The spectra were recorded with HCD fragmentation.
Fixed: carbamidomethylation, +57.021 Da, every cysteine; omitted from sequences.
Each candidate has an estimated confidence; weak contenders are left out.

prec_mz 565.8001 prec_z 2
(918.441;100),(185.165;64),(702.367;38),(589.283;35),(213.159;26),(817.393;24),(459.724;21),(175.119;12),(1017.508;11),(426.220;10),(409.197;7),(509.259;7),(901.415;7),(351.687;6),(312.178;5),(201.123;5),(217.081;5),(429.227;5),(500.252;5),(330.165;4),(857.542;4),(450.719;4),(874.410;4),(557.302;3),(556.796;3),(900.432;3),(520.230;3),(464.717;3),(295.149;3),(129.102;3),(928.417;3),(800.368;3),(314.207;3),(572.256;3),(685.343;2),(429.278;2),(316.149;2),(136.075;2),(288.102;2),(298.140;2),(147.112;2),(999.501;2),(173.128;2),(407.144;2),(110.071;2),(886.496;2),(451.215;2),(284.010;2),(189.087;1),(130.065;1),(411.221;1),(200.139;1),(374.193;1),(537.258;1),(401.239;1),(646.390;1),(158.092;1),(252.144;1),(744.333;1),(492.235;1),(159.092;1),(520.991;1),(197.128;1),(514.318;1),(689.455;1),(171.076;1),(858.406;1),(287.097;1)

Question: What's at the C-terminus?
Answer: Arginine, written R.

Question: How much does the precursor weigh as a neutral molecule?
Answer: By the relation M = (m/z − 1.00728) × 2, M is 1129.586 Da.

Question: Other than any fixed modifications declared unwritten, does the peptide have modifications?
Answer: The answer is no.

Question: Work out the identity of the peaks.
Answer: 110.071 [imm. H] | 136.075 [imm. Y] | 158.092 [y1-NH3] | 173.128 [int(VT-CO)] | 175.119 [y1] | 185.165 [a2] | 189.087 [int(TD-CO)] | 201.123 [int(VT)] | 213.159 [b2] | 217.081 [int(TD)] | 295.149 [y4²⁺] | 298.140 [int(VTD-H2O)] | 312.178 [y2] | 314.207 [b3] | 316.149 [int(VTD)] | 330.165 [int(TDI)] | 351.687 [y5²⁺] | 409.197 [y6²⁺] | 411.221 [b4-H2O] | 426.220 [y3] | 450.719 [y7-H2O²⁺] | 451.215 [y7-NH3²⁺] | 459.724 [y7²⁺] | 500.252 [y8-H2O²⁺] | 509.259 [y8²⁺] | 556.796 [prec-H2O²⁺] | 557.302 [prec-H2O²⁺ isotope] | 572.256 [y4-NH3] | 589.283 [y4] | 685.343 [y5-NH3] | 702.367 [y5] | 800.368 [y6-NH3] | 817.393 [y6] | 900.432 [y7-H2O] | 901.415 [y7-NH3] | 918.441 [y7] | 999.501 [y8-H2O] | 1017.508 [y8]

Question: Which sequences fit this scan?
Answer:
* IVTDIYNHR: 99%